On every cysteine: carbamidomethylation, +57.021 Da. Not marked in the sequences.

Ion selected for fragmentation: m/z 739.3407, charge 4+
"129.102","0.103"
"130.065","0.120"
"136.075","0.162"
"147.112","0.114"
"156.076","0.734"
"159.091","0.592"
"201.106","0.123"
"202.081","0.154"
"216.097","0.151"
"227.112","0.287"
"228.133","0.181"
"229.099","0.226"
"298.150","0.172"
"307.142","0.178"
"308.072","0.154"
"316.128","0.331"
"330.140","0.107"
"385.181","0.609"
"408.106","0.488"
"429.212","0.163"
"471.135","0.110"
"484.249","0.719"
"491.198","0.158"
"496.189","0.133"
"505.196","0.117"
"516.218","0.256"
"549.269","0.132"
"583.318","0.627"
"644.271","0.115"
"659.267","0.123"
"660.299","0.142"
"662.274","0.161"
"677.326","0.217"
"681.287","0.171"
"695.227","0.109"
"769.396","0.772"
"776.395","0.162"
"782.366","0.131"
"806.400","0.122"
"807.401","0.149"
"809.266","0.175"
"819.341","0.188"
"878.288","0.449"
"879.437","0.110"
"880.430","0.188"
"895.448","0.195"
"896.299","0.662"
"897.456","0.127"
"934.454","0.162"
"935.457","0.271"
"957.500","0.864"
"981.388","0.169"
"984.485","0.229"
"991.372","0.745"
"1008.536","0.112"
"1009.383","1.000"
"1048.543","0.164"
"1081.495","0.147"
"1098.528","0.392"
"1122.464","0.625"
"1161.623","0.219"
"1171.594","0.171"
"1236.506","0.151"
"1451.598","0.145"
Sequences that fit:
* ENYLSEHCPPLHIPGSMSEVQELCK, low
Interpreted peaks: y1+ (147.112), y2+ (307.142), y4+ (549.269), y5+ (677.326), y6+ (776.395), y1-H2O+ (129.102), y5-NH3+ (660.299), a2+ (216.097), imm. Y (136.075)

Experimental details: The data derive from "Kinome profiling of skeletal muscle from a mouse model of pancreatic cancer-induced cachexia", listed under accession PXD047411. The origin of the sample is Mus musculus. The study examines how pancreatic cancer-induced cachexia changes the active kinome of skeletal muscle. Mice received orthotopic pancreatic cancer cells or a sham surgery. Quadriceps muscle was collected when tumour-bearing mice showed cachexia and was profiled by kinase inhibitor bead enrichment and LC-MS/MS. Sample details: strain: C57BL/6J; material: quadriceps muscle; extract: multiplexed kinase inhibitor bead enrichment. The proteins had been digested by trypsin. Which instrument and fragmentation? Q Exactive HF and HCD.